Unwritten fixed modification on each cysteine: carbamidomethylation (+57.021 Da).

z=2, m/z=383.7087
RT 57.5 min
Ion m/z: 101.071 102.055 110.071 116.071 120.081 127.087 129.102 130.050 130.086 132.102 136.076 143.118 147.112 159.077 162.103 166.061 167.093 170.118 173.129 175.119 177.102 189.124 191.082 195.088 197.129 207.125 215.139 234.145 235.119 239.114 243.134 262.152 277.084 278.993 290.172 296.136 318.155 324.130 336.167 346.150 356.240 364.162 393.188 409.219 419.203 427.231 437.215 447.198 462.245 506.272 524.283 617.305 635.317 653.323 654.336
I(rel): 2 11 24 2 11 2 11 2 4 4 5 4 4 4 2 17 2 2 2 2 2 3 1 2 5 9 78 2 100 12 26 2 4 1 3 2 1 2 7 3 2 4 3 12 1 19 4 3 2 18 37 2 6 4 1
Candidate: IEPHTGL
Reliability: 99%
Could also be: -
PTMs: none; Formula: C34H55N9O11; Calculated monoisotopic mass: 765.4021 Da; Matched intensity: 79%; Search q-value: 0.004; Protein match: Desmoplakin (DSP, P15924); Location: 2192-2198; Taxon: Homo sapiens; Observed mass: 765.403 Da; Peptide ends: one end was not made by the enzyme; Order not shown by the fragments: none
Assigned peaks: imm. E (102.055); imm. H (110.071); y(1) (132.102); internal TG (159.077); y(2) (189.124); internal PH-CO (207.125); a(2) (215.139); internal PH (235.119); internal HT (239.114); b(2) (243.134); y(3) (290.172); internal HTG (296.136); internal PHT-H2O (318.155); internal PHT (336.167); internal EPH-H2O (346.150); internal EPH (364.162); internal PHTG (393.188); y(4)-H2O (409.219); y(4) (427.231); y(5)-H2O (506.272); y(5) (524.283); b(6)-H2O (617.305); b(6) (635.317); y(6) (653.323)

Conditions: Sample origin: Homo sapiens. The protease used was trypsin. Instrument and fragmentation method: Q Exactive, HCD.